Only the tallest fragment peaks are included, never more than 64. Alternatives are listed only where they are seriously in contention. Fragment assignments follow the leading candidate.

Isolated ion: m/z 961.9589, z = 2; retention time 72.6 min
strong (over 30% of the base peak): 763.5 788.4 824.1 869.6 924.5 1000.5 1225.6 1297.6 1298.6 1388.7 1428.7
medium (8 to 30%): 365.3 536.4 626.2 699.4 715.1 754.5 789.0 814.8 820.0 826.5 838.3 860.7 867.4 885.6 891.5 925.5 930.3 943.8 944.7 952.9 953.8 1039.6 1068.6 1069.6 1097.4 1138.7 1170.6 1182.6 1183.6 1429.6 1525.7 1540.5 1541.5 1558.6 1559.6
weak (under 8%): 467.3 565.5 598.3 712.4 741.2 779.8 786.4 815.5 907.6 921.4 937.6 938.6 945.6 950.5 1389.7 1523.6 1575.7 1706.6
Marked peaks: 365.3 is y3+, 565.5 is y5+, 712.4 is y6+, 826.5 is y7+, 1068.6 is y9+, 1182.6 is y10+, 1297.6 is y11+, 1428.7 is y12+, 715.1 is y12++, 1575.7 is y13+, 788.4 is y13++, 824.1 is y14++, 626.2 is b5+, 741.2 is b6+, 1097.4 is b9+, 1558.6 is b13+, 838.3 is b7-NH3+, 950.5 is b8-H2O+, 467.3 is a4+, 598.3 is a5+, 952.9 is p-H2O++, 1069.6 is y9+ 13C, 1183.6 is y10+ 13C, 1298.6 is y11+ 13C, 1429.6 is y12+ 13C, 1559.6 is b13+ 13C
Best match: YLAFMN(deam)NIENM(ox)TVFAK
Probability correct: 85%
Also possible: YLAFMNN(deam)IENM(ox)TVFAK (prob. 15%)
Precursor mass error: +4.1 ppm | Backbone bonds with an ion: 10 of 15 | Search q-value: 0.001 | Protein: Rubrerythrin (rbr, A0A0P0FUT1) | Residues: 136-151 | Taxon: Bacteroides thetaiotaomicron | Neutral mass: 1921.903 Da | Residues the ladder does not order: Y1-L2, I8-E9, T12-V13, F14-K16

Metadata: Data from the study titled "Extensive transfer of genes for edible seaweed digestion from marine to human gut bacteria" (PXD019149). Source organism: Bacteroides thetaiotaomicron. Sample conditions: strain: 3731. The digesting enzyme was trypsin. The fragmentation method was CID, and the measurements were made on LTQ Orbitrap Classic. The fragment scans are low resolution (about ±0.5 m/z).